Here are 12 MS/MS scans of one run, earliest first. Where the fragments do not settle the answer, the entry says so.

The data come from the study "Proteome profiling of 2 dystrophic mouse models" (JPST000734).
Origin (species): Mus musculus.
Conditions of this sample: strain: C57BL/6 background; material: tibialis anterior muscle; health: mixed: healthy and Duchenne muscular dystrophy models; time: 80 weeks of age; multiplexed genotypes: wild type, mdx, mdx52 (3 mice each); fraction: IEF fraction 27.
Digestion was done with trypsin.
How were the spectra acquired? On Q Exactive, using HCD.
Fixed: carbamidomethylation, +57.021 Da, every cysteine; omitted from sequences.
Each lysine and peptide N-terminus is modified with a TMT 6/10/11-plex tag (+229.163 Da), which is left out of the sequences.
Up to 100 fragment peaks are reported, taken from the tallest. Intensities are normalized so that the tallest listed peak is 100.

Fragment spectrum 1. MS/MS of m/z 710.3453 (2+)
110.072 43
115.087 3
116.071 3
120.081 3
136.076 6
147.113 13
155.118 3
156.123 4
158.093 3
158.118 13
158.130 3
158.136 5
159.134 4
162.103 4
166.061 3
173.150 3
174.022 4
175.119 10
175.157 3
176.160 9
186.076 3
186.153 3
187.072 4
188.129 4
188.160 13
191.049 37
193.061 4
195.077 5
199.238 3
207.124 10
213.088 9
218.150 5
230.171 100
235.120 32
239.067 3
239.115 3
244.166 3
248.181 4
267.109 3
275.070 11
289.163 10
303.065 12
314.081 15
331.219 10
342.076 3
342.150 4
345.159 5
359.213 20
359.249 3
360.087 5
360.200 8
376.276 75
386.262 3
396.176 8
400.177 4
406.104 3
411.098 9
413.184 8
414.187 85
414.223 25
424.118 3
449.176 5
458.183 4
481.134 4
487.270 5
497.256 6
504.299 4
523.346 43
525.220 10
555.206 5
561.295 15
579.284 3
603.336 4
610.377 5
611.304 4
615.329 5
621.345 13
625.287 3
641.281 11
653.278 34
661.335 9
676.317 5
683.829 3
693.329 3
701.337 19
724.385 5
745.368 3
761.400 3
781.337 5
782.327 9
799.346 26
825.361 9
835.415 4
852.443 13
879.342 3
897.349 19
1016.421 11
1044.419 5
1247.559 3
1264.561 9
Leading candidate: EQQEDFK plus a calcium ion in place of two protons (+37.947 Da), site not determined
P(correct): 0.90
Organism: Mus musculus
Assigned peaks: immonium F = 120.08 | cleaved tag = 230.17 | a1 = 331.22 | b1 = 359.21 | y1-NH3 = 359.25 | y1 = 376.28 | int. QQE[+37.9469]-H2O = 406.10 | int. QQE[+37.9469] = 424.12 | b2 = 487.27 | y2 = 523.35 | b3 = 615.33 | y3-NH3 = 621.35 | prec-H2O 2+ = 701.34 | b4 = 782.33 | b5-H2O = 879.34 | b5 = 897.35 | a6 = 1016.42 | b6 = 1044.42

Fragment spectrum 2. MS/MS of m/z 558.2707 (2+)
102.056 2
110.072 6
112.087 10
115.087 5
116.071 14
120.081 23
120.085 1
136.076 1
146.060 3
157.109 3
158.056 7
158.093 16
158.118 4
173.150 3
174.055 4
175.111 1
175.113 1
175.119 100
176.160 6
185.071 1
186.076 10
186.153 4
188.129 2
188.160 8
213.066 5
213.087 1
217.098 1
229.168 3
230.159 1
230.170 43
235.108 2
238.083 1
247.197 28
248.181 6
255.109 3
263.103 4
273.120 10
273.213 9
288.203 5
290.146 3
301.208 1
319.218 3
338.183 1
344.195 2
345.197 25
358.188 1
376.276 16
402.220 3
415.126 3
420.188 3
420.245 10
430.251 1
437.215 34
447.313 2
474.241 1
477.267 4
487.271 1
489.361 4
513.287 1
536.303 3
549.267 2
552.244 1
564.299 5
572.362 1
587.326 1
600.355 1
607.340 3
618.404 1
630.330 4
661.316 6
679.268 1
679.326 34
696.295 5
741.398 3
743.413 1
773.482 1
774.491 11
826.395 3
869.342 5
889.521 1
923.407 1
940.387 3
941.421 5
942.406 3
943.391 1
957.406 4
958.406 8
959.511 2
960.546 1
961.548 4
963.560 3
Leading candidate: W[+3.9949]GSDFDR
P(correct): 0.90
Molecular formula: C46[13C]4H71N12[15N]O16 | Mass error: +2.0 ppm | Organism: Mus musculus
Assigned peaks: immonium R-NH3 = 112.09 | immonium F = 120.08 | y1-H2O = 157.11 | y1-NH3 = 158.09 | y1 = 175.12 | cleaved tag = 230.17 | int. DF-CO = 235.11 | int. DF = 263.10 | y2-NH3 = 273.12 | y2 = 290.15 | y3-NH3 = 420.19 | b1 = 420.25 | y3 = 437.22 | b2 = 477.27 | a3 = 536.30 | prec-H2O 2+ = 549.27 | y4 = 552.24 | b3 = 564.30 | b4-H2O = 661.32 | y6-NH3 = 679.27 | b4 = 679.33 | y6 = 696.30 | b5 = 826.40 | b6-H2O = 923.41 | b6 = 941.42

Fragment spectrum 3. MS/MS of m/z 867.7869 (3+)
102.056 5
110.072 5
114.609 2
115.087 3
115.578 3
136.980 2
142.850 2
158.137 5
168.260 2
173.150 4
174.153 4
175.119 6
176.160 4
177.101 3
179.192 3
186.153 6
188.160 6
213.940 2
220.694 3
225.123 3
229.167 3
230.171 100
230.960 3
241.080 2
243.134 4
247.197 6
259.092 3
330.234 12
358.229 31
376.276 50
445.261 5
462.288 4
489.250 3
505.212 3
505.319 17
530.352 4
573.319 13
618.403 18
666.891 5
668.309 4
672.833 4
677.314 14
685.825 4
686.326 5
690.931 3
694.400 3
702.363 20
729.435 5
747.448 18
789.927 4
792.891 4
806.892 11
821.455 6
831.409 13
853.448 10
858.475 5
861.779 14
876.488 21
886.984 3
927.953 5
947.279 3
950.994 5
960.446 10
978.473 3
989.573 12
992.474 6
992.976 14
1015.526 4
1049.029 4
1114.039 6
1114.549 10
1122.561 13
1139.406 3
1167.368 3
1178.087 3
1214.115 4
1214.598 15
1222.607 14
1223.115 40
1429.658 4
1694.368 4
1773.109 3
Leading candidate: QSQEEETH[+15.9949]RLEIEELEK
P(correct): 0.70
Assigned peaks: immonium E = 102.06 | immonium H = 110.07 | int. LE-H2O = 225.12 | cleaved tag = 230.17 | int. EE-H2O = 241.08 | int. LE = 243.13 | int. EE = 259.09 | a1 = 330.23 | b1 = 358.23 | y1 = 376.28 | b2 = 445.26 | y2 = 505.32 | b3 = 573.32 | y3 = 618.40 | b9-NH3 2+ = 677.31 | b9 2+ = 685.83 | b9 2+ iso1 = 686.33 | y9 2+ = 694.40 | b4 = 702.36 | y4-H2O = 729.44 | y4 = 747.45 | b11 2+ = 806.89 | y11 2+ = 821.46 | b5 = 831.41 | y5-H2O = 858.48 | prec-H2O 3+ = 861.78 | y5 = 876.49 | b13 2+ = 927.95 | b6 = 960.45 | y6 = 989.57 | b14 2+ = 992.47 | b15 2+ = 1049.03 | y16 2+ = 1122.56

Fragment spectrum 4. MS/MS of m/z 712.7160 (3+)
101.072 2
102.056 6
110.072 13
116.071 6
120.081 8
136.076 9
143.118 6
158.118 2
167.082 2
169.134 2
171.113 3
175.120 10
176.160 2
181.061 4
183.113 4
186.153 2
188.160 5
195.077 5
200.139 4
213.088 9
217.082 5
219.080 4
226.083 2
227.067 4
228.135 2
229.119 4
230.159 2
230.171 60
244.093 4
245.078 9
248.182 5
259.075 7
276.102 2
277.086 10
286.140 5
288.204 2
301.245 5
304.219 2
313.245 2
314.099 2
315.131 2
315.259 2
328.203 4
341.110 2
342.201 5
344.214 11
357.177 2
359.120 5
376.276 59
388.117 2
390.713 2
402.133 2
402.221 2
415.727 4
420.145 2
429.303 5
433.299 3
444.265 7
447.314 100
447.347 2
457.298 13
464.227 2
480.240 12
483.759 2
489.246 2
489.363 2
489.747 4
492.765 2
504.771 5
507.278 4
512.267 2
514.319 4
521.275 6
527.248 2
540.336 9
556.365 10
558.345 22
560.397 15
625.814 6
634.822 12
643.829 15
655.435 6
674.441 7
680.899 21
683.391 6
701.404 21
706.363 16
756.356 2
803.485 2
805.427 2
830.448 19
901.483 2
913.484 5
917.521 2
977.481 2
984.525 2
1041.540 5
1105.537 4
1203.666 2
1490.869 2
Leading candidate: NLTE[+14.0157]EM[+15.9949]AGLDENIAK
P(correct): 0.90
Molecular formula: C85[13C]8H156N20[15N]2O32S | Mass error: +3.5 ppm
Assigned peaks: immonium E = 102.06 | int. GL-CO = 143.12 | int. GL = 171.11 | int. NI-CO = 200.14 | int. DE-CO = 217.08 | int. M[+15.9949]A = 219.08 | int. EN-H2O = 226.08 | int. DE-H2O = 227.07 | int. NI = 228.14 | int. LD = 229.12 | cleaved tag = 230.17 | int. EN = 244.09 | int. DE = 245.08 | int. EM[+15.9949]-H2O = 259.08 | int. M[+15.9949]AG = 276.10 | int. EM[+15.9949] = 277.09 | int. GLD = 286.14 | int. DEN-H2O = 341.11 | b1 = 344.21 | int. ENI = 357.18 | int. DEN = 359.12 | y1 = 376.28 | int. E[+14.0157]EM[+15.9949]-H2O = 402.13 | int. E[+14.0157]EM[+15.9949] = 420.15 | a2 = 429.30 | y2 = 447.31 | b2 = 457.30 | b3-H2O = 540.34 | b3 = 558.35 | y3 = 560.40 | y4 = 674.44 | b4-H2O = 683.39 | b4 = 701.40 | y5 = 803.49 | b5 = 830.45 | y6-NH3 = 901.48 | b6-CH4SO = 913.48 | b6 = 977.48 | b7-CH4SO = 984.53 | b8-CH4SO = 1041.54 | b8 = 1105.54

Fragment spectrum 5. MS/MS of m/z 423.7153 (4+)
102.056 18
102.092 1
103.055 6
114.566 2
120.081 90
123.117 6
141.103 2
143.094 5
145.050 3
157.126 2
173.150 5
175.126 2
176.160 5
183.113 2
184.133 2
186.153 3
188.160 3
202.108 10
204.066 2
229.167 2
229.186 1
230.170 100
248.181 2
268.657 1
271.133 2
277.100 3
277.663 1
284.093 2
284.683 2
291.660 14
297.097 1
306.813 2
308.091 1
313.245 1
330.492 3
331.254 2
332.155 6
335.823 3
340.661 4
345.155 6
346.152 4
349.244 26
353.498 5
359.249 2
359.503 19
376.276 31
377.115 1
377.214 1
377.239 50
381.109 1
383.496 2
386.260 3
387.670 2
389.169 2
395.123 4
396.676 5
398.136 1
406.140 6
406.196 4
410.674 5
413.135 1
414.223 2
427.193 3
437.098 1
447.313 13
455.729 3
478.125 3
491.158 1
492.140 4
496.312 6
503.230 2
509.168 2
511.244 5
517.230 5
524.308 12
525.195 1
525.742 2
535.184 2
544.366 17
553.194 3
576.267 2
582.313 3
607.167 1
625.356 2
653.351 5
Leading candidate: FFEEVNDPAK plus a calcium ion in place of two protons (+37.947 Da), site not determined
P(correct): 0.90
Organism: Mus musculus
Assigned peaks: immonium E = 102.06 | immonium F = 120.08 | cleaved tag = 230.17 | y4-NH3 2+ = 340.66 | a1 = 349.24 | y1-NH3 = 359.25 | y1 = 376.28 | b1 = 377.24 | y5 2+ = 406.20 | y2 = 447.31 | y6 2+ = 455.73 | a2 = 496.31 | y7-H2O 2+ = 511.24 | b2 = 524.31 | y3 = 544.37 | a3 = 625.36 | b3 = 653.35

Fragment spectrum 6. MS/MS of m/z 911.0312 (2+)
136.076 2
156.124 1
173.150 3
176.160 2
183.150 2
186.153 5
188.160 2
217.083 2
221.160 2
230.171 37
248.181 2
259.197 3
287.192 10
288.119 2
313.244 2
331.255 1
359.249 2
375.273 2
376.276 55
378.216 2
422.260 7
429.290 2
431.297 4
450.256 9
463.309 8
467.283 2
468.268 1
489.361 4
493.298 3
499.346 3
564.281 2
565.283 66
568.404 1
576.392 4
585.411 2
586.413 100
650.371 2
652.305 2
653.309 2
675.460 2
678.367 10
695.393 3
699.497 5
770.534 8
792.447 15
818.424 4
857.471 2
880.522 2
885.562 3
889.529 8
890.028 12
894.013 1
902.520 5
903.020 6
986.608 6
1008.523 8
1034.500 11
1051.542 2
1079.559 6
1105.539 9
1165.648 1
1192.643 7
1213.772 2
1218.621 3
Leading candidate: GYDLR[+0.9840]TDAIPIK
P(correct): 0.85
Molecular formula: C77[13C]8H139N17[15N]2O24 | Mass error: +1.6 ppm | Organism: Mus musculus
Assigned peaks: immonium Y = 136.08 | int. TD = 217.08 | cleaved tag = 230.17 | a1 = 259.20 | b1 = 287.19 | int. TDA = 288.12 | y1-NH3 = 359.25 | y1 = 376.28 | a2 = 422.26 | b2 = 450.26 | y2 = 489.36 | b3 = 565.28 | y3-H2O = 568.40 | y3 = 586.41 | a4 = 650.37 | b4 = 678.37 | y4 = 699.50 | y5 = 770.53 | b5-NH3 = 818.42 | y6 = 885.56 | prec-NH3 2+ = 902.52 | prec-NH3 2+ iso1 = 903.02 | y7 = 986.61 | b7-NH3 = 1034.50 | b8-NH3 = 1105.54 | b9-NH3 = 1218.62

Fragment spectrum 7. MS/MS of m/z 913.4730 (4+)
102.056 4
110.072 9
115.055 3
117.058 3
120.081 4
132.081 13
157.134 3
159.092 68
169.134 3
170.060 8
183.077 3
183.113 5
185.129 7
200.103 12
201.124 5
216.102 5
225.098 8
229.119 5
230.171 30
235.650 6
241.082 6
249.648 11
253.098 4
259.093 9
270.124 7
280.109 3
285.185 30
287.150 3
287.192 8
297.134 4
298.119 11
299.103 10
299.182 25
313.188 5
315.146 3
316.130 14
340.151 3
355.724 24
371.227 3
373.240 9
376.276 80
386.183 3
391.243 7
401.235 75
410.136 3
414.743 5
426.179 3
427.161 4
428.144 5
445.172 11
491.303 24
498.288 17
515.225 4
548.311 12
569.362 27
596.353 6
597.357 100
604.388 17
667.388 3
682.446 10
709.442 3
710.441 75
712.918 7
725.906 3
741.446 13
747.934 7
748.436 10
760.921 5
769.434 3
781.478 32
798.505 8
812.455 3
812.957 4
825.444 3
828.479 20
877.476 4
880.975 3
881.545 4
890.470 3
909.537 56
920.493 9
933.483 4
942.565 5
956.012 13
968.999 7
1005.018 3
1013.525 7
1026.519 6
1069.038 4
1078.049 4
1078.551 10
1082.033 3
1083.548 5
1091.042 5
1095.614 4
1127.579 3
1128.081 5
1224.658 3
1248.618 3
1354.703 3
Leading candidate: GNPVIAQWEEVEDASEEAPLRDRSHIDK isolated at M+2
P(correct): 0.98
Molecular formula: C152[13C]8H252N42[15N]2O53 | Organism: Mus musculus
Assigned peaks: immonium E = 102.06 | immonium H = 110.07 | int. IA-CO = 157.13 | immonium W = 159.09 | int. IA = 185.13 | int. AQ = 200.10 | int. EV-CO = 201.12 | int. SH = 225.10 | int. EV = 229.12 | cleaved tag = 230.17 | int. EE-H2O = 241.08 | int. EE = 259.09 | int. QW-CO = 287.15 | b1 = 287.19 | int. WE-H2O = 298.12 | int. IAQ = 313.19 | int. QW = 315.15 | int. WE = 316.13 | y4 2+ = 371.23 | a2 = 373.24 | y1 = 376.28 | int. AQW = 386.18 | b2 = 401.24 | y5 2+ = 414.74 | int. WEE-H2O = 427.16 | int. WEE = 445.17 | y2 = 491.30 | b3 = 498.29 | int. AQWE = 515.23 | a4 = 569.36 | b4 = 597.36 | y3 = 604.39 | a5 = 682.45 | b5 = 710.44 | y4 = 741.45 | b6 = 781.48 | y5 = 828.48 | a7 = 881.55 | b7 = 909.54 | y26 3+ = 1083.55 | b8 = 1095.61 | b9 = 1224.66

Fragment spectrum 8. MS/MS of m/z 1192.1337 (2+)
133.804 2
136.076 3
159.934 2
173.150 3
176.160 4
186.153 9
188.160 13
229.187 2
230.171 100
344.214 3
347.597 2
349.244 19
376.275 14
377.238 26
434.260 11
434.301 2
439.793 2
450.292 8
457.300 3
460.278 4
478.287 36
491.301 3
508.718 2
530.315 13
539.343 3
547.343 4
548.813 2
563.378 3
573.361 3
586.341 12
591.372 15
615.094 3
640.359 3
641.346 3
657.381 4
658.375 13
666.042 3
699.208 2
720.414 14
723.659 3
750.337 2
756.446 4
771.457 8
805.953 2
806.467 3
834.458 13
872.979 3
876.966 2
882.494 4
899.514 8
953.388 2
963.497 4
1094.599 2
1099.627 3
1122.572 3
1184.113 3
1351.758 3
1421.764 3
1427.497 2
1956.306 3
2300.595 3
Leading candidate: FTIENEGTYTVQIQD[-18.0106]GK
P(correct): 0.85
Molecular formula: C101[13C]8H169N23[15N]2O34 | Mass error: +2.3 ppm | Organism: Mus musculus
Assigned peaks: immonium Y = 136.08 | cleaved tag = 230.17 | a1 = 349.24 | y1 = 376.28 | b1 = 377.24 | a2 = 450.29 | b2-H2O = 460.28 | b2 = 478.29 | y3 = 530.32 | a3 = 563.38 | b3-H2O = 573.36 | b3 = 591.37 | y4-H2O = 640.36 | y4-NH3 = 641.35 | y4 = 658.38 | b4 = 720.41 | y5 = 771.46 | a5 = 806.47 | b5 = 834.46 | y6-NH3 = 882.49 | y6 = 899.51 | b6 = 963.50 | y8 = 1099.63

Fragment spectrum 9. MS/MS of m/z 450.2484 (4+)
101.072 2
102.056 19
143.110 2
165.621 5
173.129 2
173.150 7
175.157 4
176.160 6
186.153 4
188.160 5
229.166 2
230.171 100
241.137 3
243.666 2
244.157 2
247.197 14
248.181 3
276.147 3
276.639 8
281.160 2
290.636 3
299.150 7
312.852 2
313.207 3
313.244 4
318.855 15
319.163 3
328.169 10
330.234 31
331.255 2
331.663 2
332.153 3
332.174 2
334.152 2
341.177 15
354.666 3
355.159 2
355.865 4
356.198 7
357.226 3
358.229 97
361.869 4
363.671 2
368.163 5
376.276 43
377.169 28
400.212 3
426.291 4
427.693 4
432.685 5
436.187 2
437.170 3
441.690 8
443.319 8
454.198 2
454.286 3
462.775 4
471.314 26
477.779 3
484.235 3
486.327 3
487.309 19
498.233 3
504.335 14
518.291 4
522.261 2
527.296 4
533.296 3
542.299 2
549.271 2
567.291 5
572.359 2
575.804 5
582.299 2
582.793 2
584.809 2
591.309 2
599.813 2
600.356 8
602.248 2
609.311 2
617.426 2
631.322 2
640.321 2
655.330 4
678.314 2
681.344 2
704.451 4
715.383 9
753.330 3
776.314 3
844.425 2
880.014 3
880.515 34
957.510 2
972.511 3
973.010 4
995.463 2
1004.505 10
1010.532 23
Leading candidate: unidentified

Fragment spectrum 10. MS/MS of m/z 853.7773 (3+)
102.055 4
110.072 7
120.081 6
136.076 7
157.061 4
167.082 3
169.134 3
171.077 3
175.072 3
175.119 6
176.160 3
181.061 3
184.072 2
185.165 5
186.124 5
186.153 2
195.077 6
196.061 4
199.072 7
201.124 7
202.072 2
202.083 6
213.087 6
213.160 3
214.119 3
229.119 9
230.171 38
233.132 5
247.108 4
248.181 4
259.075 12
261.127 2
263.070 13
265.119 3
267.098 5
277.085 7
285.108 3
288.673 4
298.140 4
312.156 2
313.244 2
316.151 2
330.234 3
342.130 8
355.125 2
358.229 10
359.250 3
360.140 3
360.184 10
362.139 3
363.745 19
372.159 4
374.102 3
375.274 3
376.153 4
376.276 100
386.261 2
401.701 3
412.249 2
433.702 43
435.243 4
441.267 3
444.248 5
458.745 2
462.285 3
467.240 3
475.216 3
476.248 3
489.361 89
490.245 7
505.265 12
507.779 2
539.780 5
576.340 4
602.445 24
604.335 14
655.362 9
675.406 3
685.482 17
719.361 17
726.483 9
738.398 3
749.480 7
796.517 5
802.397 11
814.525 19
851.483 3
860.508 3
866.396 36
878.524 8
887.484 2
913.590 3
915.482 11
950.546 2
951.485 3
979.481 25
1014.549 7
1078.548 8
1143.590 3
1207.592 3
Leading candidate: QM[+31.9898]VDMLVESSSNVEM[+15.9949]ILK
P(correct): 0.60
Competing matches: QMVDM[+31.9898]LVESSSNVEM[+15.9949]ILK (confidence 0.30)
Positional isomers that this scan does not fully resolve.
Organism: Mus musculus
Assigned peaks for the first candidate: immonium E = 102.06 | cleaved tag = 230.17 | int. VES-H2O = 298.14 | int. VES = 316.15 | a1 = 330.23 | b1 = 358.23 | y1-NH3 = 359.25 | int. VEM[+15.9949] = 376.15 | y1 = 376.28 | y2 = 489.36 | y3 = 602.45 | y4-CH4SO = 685.48 | y4 = 749.48 | y5-CH4SO = 814.53 | y5-H2O = 860.51 | b5 = 866.40 | y5 = 878.52 | y6-CH4SO = 913.59 | a6 = 951.49 | b6 = 979.48 | b7 = 1078.55 | b8 = 1207.59

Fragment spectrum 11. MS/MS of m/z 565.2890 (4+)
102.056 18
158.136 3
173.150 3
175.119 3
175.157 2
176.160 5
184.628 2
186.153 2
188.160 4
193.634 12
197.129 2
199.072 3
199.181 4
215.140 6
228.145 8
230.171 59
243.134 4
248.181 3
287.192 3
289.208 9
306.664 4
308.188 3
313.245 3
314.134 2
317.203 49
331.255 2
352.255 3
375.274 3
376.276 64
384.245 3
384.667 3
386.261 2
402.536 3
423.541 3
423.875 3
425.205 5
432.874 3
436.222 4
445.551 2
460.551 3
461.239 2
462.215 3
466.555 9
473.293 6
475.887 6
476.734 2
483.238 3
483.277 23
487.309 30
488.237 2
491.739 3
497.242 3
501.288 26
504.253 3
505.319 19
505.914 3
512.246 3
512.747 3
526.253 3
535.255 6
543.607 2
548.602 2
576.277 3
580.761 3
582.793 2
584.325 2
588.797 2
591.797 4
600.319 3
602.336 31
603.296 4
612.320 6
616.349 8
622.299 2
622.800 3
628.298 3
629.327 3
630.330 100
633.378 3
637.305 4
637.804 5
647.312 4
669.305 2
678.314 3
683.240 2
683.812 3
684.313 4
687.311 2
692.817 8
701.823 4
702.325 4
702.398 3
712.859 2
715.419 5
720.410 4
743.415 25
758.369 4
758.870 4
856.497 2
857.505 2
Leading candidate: SPSELLEICELSQEK with a calcium ion in place of two protons (+37.947 Da) (unlocalised)
P(correct): 0.90
Organism: Mus musculus
Assigned peaks: immonium E = 102.06 | int. EL-CO = 215.14 | cleaved tag = 230.17 | int. EL = 243.13 | a1 = 289.21 | y3-H2O 2+ = 308.19 | int. PSE = 314.13 | b1 = 317.20 | y1 = 376.28 | a2 = 386.26 | a3 = 473.29 | b3-H2O = 483.28 | y2-H2O = 487.31 | y6-H2O 2+ = 491.74 | b3 = 501.29 | y2 = 505.32 | y7 2+ = 580.76 | a4 = 602.34 | b4-H2O = 612.32 | y3-NH3 = 616.35 | y8-H2O 2+ = 628.30 | b4 = 630.33 | y3 = 633.38 | y8 2+ = 637.31 | y8 2+ iso1 = 637.80 | y9-H2O 2+ = 692.82 | y9 2+ = 701.82 | y9 2+ iso1 = 702.33 | y4-H2O = 702.40 | a5 = 715.42 | y4 = 720.41 | b5 = 743.42 | y10 2+ = 758.37 | y10 2+ iso1 = 758.87 | b6 = 856.50 | b6 iso1 = 857.51

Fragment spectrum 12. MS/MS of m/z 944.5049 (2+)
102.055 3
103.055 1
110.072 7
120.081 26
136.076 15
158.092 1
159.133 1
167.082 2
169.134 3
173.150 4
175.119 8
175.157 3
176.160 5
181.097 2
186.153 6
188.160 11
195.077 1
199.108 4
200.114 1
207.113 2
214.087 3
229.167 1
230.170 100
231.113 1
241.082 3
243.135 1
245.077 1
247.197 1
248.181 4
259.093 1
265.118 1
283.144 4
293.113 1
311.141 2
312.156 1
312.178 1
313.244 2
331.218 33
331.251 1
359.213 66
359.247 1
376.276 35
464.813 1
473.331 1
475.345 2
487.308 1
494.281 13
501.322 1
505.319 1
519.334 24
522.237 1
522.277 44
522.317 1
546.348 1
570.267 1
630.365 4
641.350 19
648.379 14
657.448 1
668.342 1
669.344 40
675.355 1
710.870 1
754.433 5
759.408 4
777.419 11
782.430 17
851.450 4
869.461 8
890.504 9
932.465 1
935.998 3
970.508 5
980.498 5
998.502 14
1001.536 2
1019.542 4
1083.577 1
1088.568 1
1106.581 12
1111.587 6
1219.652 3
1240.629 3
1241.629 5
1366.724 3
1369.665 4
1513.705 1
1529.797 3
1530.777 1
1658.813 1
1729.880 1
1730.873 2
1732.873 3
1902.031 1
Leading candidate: EYFLSEIEEE[+14.0157]K
P(correct): 0.85
Molecular formula: C81[13C]8H136N14[15N]2O28 | Mass error: +1.8 ppm | Organism: Mus musculus
Assigned peaks: immonium E = 102.06 | immonium F = 120.08 | immonium Y = 136.08 | cleaved tag = 230.17 | int. EE-H2O = 241.08 | int. EI = 243.14 | int. EE = 259.09 | int. YF-CO = 283.14 | int. YF = 311.14 | a1 = 331.22 | b1 = 359.21 | y1-NH3 = 359.25 | y1 = 376.28 | a2 = 494.28 | y2-H2O = 501.32 | y2 = 519.33 | b2 = 522.28 | y3-H2O = 630.37 | a3 = 641.35 | y3 = 648.38 | b3 = 669.34 | y9-NH3 2+ = 675.36 | a4 = 754.43 | y4-H2O = 759.41 | y4 = 777.42 | b4 = 782.43 | b5-H2O = 851.45 | b5 = 869.46 | y5 = 890.50 | prec-NH3 2+ = 936.00 | a6 = 970.51 | b6-H2O = 980.50 | b6 = 998.50 | y6-H2O = 1001.54 | y6 = 1019.54 | y7-H2O = 1088.57 | y7 = 1106.58 | b7 = 1111.59 | y8 = 1219.65 | b8 = 1240.63 | b8 iso1 = 1241.63 | y9 = 1366.72 | b9 = 1369.67 | y10 = 1529.80